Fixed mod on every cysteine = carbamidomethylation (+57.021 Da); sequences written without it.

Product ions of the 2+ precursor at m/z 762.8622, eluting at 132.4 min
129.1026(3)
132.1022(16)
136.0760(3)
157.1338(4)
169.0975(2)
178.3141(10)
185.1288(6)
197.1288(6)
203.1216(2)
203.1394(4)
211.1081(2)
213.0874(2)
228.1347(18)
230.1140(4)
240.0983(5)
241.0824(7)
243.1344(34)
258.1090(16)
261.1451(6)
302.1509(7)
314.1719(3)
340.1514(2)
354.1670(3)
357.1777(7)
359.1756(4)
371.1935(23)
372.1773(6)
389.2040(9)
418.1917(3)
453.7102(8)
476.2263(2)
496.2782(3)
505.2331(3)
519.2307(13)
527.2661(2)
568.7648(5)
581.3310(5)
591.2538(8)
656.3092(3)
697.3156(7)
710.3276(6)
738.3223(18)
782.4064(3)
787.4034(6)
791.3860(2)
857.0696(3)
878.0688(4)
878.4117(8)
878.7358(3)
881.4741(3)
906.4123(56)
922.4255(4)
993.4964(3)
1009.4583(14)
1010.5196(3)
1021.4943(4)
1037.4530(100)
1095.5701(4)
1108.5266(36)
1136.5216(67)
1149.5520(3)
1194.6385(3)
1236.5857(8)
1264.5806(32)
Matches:
  DGFRDFPAMVQEL - 99%
Modified residues: none; Molecular formula: C68H101N17O21S; Monoisotopic mass: 1523.7079 Da; Precursor mass error: +1.3 ppm; Share of listed intensity explained: 82%; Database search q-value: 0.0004; Precursor neutral mass: 1523.710 Da; Specificity: one end was not made by the enzyme; Stretches of unproven order: D1-R4
What each peak is:
y1 +L 132.1022
y2 +E 261.1451
y3 +Q 389.2040
y7 787.4034
b4 476.2263
b5 +D 591.2538
b6 +F 738.3223
b7++ +P 418.1917
b8 +A 906.4123
b8++ 453.7102
b9 +M 1037.4530
b9++ 519.2307
b10 +V 1136.5216
b10++ 568.7648
b11 +Q 1264.5806
b12++ +E 697.3156
y2-H2O 243.1344
y3-H2O 371.1935
y3-NH3 372.1773
a6 710.3276
a8 878.4117
a9 1009.4583
a10 1108.5266
a11 1236.5857
internal PA 169.0975
internal VQ 228.1347
internal QE-CO 230.1140
internal QE-H2O 240.0983
internal QE 258.1090
internal VQE 357.1777
internal MVQ 359.1756
internal PAMVQ 527.2661
internal PAMVQE 656.3092

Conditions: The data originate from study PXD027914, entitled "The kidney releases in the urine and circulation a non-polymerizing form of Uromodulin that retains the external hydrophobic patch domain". Biological source: Homo sapiens. Experimental condition: method: Orbitrap Fusion Lumos, chymotrypsin digest, EThcD. Digestion enzyme: chymotrypsin. Fragmentation was carried out by HCD.